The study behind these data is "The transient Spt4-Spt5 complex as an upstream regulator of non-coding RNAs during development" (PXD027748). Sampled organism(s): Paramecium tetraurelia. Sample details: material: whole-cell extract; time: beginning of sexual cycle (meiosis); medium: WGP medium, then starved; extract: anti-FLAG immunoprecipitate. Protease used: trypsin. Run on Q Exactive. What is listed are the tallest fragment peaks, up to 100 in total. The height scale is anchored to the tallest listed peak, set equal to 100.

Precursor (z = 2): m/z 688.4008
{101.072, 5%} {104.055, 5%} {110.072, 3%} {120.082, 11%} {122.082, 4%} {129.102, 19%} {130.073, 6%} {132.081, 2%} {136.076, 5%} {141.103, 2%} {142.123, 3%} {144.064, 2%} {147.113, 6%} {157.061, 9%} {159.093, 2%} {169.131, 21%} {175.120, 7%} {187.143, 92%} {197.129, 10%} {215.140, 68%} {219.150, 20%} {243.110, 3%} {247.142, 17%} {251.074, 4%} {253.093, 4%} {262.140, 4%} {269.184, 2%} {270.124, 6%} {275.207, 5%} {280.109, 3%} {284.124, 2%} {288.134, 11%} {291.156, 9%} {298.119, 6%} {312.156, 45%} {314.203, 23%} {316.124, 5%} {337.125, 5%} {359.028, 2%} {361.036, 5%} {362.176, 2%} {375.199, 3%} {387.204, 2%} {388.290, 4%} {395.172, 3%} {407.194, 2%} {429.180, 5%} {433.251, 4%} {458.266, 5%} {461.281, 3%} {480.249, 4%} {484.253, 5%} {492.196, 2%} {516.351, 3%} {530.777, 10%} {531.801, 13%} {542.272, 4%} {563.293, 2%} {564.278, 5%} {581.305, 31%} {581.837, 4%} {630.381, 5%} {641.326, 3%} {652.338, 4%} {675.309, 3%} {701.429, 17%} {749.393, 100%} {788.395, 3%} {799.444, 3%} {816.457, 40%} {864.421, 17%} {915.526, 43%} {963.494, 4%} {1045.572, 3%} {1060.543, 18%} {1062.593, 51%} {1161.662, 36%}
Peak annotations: 147.113 (y1); 275.207 (y2); 388.290 (y3); 516.351 (y4); 701.429 (y6); 816.457 (y7); 915.526 (y8); 458.266 (y8++); 1062.593 (y9); 531.801 (y9++); 1161.662 (y10); 215.140 (b2); 314.203 (b3); 129.102 (y1-H2O); 1045.572 (y9-NH3); 197.129 (b2-H2O); 187.143 (a2); 219.150 (VF-CO internal); 243.110 (NQ internal); 247.142 (VF internal); 101.072 (immonium Q); 120.082 (immonium F)
Assignment: TIVFVDANQLKK
P(correct): 0.99
Molecular formula: C63H106N16O18; Mass error: -0.0 ppm; Explained intensity: 53%; Precursor neutral mass: 1374.787 Da
Likely interfering peptide: EWPVDPAPPPDR [z=2] - 175.120 (y1); 484.253 (y4); 581.305 (y5); 652.338 (y6); 749.393 (y7); 864.421 (y8); 963.494 (y9); 1060.543 (y10)